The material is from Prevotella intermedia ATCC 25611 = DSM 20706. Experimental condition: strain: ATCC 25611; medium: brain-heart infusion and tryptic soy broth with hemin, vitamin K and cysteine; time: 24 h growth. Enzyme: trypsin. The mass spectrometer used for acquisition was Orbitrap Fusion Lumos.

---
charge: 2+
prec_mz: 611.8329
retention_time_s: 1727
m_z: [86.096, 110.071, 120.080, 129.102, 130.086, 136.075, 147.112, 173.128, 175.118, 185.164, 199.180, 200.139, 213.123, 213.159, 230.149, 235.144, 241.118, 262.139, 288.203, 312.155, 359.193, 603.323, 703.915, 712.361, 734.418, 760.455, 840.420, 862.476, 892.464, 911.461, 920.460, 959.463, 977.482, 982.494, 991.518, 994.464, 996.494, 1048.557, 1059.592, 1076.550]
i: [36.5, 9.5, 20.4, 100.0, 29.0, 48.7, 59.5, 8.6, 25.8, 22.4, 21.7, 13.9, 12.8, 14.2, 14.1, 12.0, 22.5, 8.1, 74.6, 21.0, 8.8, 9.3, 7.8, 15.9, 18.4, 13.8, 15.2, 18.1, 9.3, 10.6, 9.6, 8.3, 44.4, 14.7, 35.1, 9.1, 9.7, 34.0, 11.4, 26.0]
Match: YGGERPLFGVK, probability 0.90
Calculated mass: 1221.6506 Da | Precursor error: +0.5 ppm | Share of listed intensity explained: 49% | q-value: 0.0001 | Measured neutral mass: 1221.651 Da
Peak labels:
y1-H2O	129.102
y1	147.112
immonium Y	136.075
b9	977.482
immonium L/I	86.096
a10	1048.557
y1-NH3	130.086
b10	1076.550
immonium F	120.080
y10	1059.592
b8	920.460
parent-NH3^2+	603.323
a8	892.464
b9-H2O	959.463